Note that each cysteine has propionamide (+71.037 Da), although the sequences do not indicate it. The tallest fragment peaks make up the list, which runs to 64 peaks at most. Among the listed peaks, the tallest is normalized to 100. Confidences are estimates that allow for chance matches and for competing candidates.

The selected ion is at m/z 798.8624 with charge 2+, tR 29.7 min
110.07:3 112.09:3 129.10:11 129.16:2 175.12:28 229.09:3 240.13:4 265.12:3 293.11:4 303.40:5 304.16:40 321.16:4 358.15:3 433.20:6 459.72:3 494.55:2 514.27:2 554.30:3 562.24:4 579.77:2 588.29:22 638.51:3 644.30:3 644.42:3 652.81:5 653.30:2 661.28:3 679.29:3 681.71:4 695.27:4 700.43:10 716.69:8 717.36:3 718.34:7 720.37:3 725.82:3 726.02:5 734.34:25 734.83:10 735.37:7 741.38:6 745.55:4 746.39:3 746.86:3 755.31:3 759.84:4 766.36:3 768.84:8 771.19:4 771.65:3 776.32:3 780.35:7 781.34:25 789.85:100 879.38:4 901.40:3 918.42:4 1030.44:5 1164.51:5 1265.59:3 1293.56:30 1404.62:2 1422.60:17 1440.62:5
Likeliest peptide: EYEKEAEREEER
Confidence: 0.99
Modifications: none
Error: +2.4 ppm
Intensity explained: 64%
Bond coverage: 9 of 11
Taxon: Homo sapiens
Peaks accounted for:
789.85  precursor-H2O++
304.16  y2+
1293.56  b10+
175.12  y1+
734.34  y11++
588.29  y9++
1422.60  b11+
718.34  y5+
433.20  y3+
1164.51  b9+
652.81  y10++
1030.44  y8-NH3+
879.38  b7+
562.24  y4+
293.11  b2+
918.42  y7+
265.12  a2+
459.72  y7++
679.29  b5+
901.40  y7-NH3+
725.82  y11-NH3++
644.30  y10-NH3++
661.28  b5-H2O+
112.09  immonium R-NH3
579.77  y9-NH3++

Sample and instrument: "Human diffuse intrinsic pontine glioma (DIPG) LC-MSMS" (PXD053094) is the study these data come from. Derived from Homo sapiens. Conditions of this sample: material: anti-Flag immunoprecipitate from whole-cell lysate; extract: Flag affinity pull-down, SDS-PAGE gel bands. Protease used: trypsin. Setup: Q Exactive HF, HCD.